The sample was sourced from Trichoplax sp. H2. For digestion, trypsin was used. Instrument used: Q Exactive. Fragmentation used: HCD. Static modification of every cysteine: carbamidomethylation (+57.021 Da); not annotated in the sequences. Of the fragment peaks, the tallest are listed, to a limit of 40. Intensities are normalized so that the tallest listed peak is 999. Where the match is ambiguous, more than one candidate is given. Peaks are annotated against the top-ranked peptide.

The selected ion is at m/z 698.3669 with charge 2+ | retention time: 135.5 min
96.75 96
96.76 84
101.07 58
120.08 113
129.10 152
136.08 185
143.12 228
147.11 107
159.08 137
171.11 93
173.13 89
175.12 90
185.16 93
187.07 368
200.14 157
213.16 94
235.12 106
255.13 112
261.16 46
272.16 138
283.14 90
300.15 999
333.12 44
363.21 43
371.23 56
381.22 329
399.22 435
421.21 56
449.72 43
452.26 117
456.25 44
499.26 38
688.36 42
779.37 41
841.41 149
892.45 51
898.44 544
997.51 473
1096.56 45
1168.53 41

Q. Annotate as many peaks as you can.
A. 129.10 y1-H2O+, 136.08 immonium Y, 147.11 y1+, 159.08 a2+, 185.16 internal LV-CO, 187.07 b2+, 213.16 internal LV, 235.12 internal PH, 272.16 a3+, 300.15 b3+, 363.21 y3-H2O+, 371.23 a4+, 381.22 y3+, 399.22 b4+, 421.21 y7++, 449.72 y8++, 452.26 y4+, 499.26 y9++, 841.41 y7+, 898.44 y8+, 997.51 y9+

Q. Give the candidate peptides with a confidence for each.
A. DALVVGPYEAPHK
Match probability: 99%

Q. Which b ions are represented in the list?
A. b2, b3 and b4.